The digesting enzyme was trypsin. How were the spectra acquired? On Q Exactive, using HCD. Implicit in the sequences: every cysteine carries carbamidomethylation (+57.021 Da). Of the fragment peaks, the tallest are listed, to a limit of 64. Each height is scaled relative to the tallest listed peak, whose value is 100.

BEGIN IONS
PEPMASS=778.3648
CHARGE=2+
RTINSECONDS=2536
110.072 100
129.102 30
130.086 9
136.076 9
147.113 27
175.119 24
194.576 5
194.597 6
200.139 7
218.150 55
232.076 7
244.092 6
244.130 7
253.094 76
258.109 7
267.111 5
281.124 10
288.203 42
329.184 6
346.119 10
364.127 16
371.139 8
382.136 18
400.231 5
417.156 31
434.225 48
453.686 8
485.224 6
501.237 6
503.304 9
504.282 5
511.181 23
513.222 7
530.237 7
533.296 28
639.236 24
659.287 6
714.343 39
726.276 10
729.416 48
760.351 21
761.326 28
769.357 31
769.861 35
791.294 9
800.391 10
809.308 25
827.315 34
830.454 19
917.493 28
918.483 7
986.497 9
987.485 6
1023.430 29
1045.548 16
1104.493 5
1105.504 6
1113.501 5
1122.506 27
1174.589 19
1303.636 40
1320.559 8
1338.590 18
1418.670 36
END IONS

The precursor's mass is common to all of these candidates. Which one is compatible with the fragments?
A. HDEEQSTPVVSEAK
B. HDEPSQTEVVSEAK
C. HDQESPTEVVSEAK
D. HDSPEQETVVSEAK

A, peptide HDEEQSTPVVSEAK.

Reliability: high
Peaks accounted for: y1 +K (147.113) | y2 +A (218.150) | y4 +SE (434.225) | y5 +V (533.296) | y7 +PV (729.416) | y8 +T (830.454) | y9 +S (917.493) | y10 +Q (1045.548) | y11 +E (1174.589) | y12 +E (1303.636) | y13 +D (1418.670) | b2 +HD (253.094) | b3 +E (382.136) | b4 +E (511.181) | b5 +Q (639.236) | b6 +S (726.276) | b7 +T (827.315) | b9 +PV (1023.430) | b10 +V (1122.506) | b12 +SE (1338.590) | y1-H2O (129.102) | y1-NH3 (130.086) | y2-H2O (200.139) | y3-H2O (329.184) | b3-H2O (364.127) | b7-H2O (809.308) | b8-H2O++ (453.686) | b10-H2O (1104.493) | b12-H2O (1320.559) | p-H2O++ (769.357) | p-NH3++ (769.861) | int(EQ) (258.109) | H immonium (110.072) | b10-H2O iso1 (1105.504)